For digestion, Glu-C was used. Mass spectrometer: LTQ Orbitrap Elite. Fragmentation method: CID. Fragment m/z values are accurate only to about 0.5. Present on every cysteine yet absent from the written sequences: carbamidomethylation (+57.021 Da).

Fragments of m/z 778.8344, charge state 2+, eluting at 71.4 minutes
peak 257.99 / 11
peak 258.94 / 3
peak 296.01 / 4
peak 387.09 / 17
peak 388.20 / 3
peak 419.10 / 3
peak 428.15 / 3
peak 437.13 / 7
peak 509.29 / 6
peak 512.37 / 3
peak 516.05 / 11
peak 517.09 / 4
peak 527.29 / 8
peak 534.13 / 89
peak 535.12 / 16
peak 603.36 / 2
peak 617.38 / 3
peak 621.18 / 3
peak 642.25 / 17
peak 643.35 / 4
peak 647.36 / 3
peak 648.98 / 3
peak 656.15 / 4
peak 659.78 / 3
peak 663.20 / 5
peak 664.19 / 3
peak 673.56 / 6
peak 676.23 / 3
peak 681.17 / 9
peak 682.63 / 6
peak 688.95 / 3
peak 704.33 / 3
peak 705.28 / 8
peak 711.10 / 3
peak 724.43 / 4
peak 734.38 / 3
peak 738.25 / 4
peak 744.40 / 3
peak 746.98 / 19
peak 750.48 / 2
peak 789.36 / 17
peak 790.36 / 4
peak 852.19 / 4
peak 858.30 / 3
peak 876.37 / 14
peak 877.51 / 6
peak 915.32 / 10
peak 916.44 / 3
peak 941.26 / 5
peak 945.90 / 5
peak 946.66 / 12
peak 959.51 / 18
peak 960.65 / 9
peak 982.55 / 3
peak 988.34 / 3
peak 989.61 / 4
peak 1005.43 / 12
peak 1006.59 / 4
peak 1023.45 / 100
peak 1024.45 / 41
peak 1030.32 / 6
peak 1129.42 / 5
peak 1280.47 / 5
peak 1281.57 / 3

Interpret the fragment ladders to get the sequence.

With m/z 778.8344 and charge 2+, the precursor has a neutral mass of 1555.654 Da.

Stepping through the y ions from the C-terminus, beginning from water plus a proton (19.018):
y 437.13: +418.11 = an unread stretch
y 534.13: +97.00 = P
y 681.17: +147.04 = perhaps F, or M(+15.99)
y 915.32: +234.15 = possibly A + Y, or F + S, or H + P, or M(+15.99) + S
y 1030.32: +115.00 = D
y 1129.42: +99.10 = V
MH+ minus the last y ion: 427.24 = an unread stretch

With a proton (1.007) as the starting point, the b ladder from the N-terminus reads:
b 428.15: +427.14 = an unread stretch
b 527.29: +99.14 = V
b 642.25: +114.96 = D
b 789.36: +147.11 = F
b 876.37: +87.01 = S
b 1023.45: +147.08 = perhaps F, or M(+15.99)
b 1280.47: +257.02 = possibly A + W, or C(+57.02) + P, or E + K/Q, or R + T
MH+ minus water minus the last b ion: 258.18 = perhaps E + E

The complement of y 437.13 lies 159.93 from b 1280.47: C(+57.02)

From these steps alone: [427.14]VDFS[147.08]PC[258.18].

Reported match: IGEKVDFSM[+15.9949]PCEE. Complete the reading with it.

427.14 Da is IGEK, whose residues add up to 427.243.
147.08 Da is M[+15.9949], whose residues add up to 147.035.
258.18 Da is EE, whose residues add up to 258.085.
The peptide's calculated mass is 1555.653 Da.

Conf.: near certain, 99%
Peak annotations: y3 437.13 | y4 534.13 | y5 681.17 | y7 915.32 | y8 1030.32 | y9 1129.42 | b4 428.15 | b5 527.29 | b6 642.25 | b7 789.36 | b8 876.37 | b9 1023.45 | b11 1280.47 | y3-H2O 419.10 | y4-H2O 516.05 | y5-H2O 663.20 | b5-H2O 509.29 | b8-H2O 858.30 | b9-H2O 1005.43 | y4 isotope 535.12 | b6 isotope 643.35 | b7 isotope 790.36 | b8 isotope 877.51 | y7 isotope 916.44 | b9-H2O isotope 1006.59 | b9 isotope 1024.45 | b11 isotope 1281.57